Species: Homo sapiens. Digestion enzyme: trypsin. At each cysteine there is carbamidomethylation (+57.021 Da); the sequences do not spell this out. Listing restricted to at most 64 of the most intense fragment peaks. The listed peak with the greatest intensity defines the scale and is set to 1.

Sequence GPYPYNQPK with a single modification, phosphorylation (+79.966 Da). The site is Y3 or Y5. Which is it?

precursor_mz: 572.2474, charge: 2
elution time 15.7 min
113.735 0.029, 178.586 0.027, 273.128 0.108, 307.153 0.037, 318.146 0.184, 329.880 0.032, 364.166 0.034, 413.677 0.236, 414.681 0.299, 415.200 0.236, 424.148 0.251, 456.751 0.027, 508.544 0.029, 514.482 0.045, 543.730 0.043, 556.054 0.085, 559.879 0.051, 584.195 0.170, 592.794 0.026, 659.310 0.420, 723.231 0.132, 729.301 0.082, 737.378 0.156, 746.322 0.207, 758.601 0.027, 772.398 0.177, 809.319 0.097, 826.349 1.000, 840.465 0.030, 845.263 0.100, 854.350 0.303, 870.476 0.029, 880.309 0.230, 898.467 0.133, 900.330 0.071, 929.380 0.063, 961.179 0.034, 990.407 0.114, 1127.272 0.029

Looking at y6++ at 413.677, b4 at 415.200 and y6 at 826.349, the match is with Y5, not with Y3. Y5 is the modified position, so the peptide reads GPYPY[Phospho]NQPK.

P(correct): 99%
Marked peaks: 826.349 -> y6, 413.677 -> y6++, 415.200 -> b4, 318.146 -> b3, 809.319 -> y6-NH3, 729.301 -> y5, 900.330 -> b7, 543.730 -> y8++